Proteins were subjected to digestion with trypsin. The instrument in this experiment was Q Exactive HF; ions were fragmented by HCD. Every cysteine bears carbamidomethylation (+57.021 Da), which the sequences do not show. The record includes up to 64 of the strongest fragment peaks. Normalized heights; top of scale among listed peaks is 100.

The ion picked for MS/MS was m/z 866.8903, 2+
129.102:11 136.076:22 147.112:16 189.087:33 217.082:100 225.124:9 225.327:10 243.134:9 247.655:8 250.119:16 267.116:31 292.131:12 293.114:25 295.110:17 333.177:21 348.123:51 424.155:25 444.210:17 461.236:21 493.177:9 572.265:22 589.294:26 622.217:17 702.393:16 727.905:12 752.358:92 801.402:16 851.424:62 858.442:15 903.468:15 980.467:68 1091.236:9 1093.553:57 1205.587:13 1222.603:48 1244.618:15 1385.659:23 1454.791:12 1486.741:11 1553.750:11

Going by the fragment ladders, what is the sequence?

The precursor, m/z 866.8903 with charge state 2+, has neutral mass 1731.766 Da.

The y series goes from the C-terminus, and its starting value is water plus a proton (19.018):
y1 147.112: +128.094 = K
y? 333.177: +186.065 = a gap consistent with W, or A + D, or E + G
y? 461.236: +128.059 = Q
y? 589.294: +128.058 = Q
y? 752.358: +163.064 = Y
y? 851.424: +99.066 = V
y? 980.467: +129.043 = E
y? 1093.553: +113.086 = L/I
y? 1222.603: +129.050 = E
y? 1385.659: +163.056 = Y
Subtracting the last y ion from MH+: 347.11 = residues left unassigned

b series | from N-terminus | start H+ (1.007):
b2 217.082: +216.075 = a gap consistent with D + T, or E + S
b3 348.123: +131.041 = M

Sequence with mass gaps: (216.075 Da)MYELEVYQQ(186.065 Da)K. Read L as L or I.

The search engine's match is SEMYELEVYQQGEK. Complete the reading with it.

The gap of 216.075 is SE, calculated 216.075.
The gap of 186.065 is GE, calculated 186.064.
Its calculated mass is 1731.766 Da, and the precursor gives 1731.766.

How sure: 0.99
Fragment annotation: 147.11 (y1); 333.18 (y3); 461.24 (y4); 589.29 (y5); 752.36 (y6); 851.42 (y7); 980.47 (y8); 1093.55 (y9); 1222.60 (y10); 1385.66 (y11); 217.08 (b2); 348.12 (b3); 129.10 (y1-H2O); 444.21 (y4-NH3); 572.27 (y5-NH3); 493.18 (b4-H2O); 622.22 (b5-H2O); 189.09 (a2); 225.12 (int EL-H2O); 243.13 (int EL); 267.12 (int MY-CO); 292.13 (int YQ); 293.11 (int YE); 295.11 (int MY); 424.16 (int EMY); 136.08 (imm Y)